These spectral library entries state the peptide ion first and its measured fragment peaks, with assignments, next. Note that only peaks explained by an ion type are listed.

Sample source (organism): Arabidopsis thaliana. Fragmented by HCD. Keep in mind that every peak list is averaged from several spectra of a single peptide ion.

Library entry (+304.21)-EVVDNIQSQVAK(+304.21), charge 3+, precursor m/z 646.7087
101.070|35% [imm(Q)] / 216.096|27% [internal-QS] / 434.249|100% [b1] / 451.311|50% [y1] / 522.349|52% [y2] / 533.317|86% [b2] / 632.382|31% [b3] / 861.454|52% [b5]
Reliability: 99%

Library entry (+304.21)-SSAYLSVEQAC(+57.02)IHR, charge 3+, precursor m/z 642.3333
101.071|5% [imm(Q)] / 102.055|6% [imm(E)] / 110.071|50% [imm(H)] / 133.043|7% [imm(C(cam))] / 136.075|100% [imm(Y)] / 158.092|7% [y1-NH3] / 175.118|38% [y1] / 201.124|5% [internal-LS] / 251.149|5% [internal-IH] / 295.151|14% [y2-NH3]
305.208|5% [cleaved tag] / 312.177|11% [y2] / 392.241|11% [b1] / 425.261|5% [y3] / 461.263|17% [b2-H2O] / 479.273|19% [b2] / 522.315|14% [a3] / 532.299|15% [b3-H2O] / 550.310|45% [b3] / 585.294|7% [y4]
656.328|9% [y5] / 685.379|11% [a4] / 713.373|26% [b4]
Reliability: 99%

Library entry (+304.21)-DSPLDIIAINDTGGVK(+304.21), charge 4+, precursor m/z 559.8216
157.133|28% [internal-IA-CO] / 185.128|12% [internal-IA] / 201.122|20% [internal-LD-CO] / 229.118|10% [internal-LD] / 230.076|10% [internal-ND] / 326.171|28% [internal-PLD] / 420.235|53% [b1] / 451.314|100% [y1] / 479.270|12% [a2] / 489.256|29% [b2-H2O]
507.267|71% [b2] / 550.388|8% [y2] / 607.400|9% [y3] / 664.425|16% [y4] / 717.405|9% [b4] / 832.431|96% [b5] / 945.515|27% [b6]
Reliability: 95%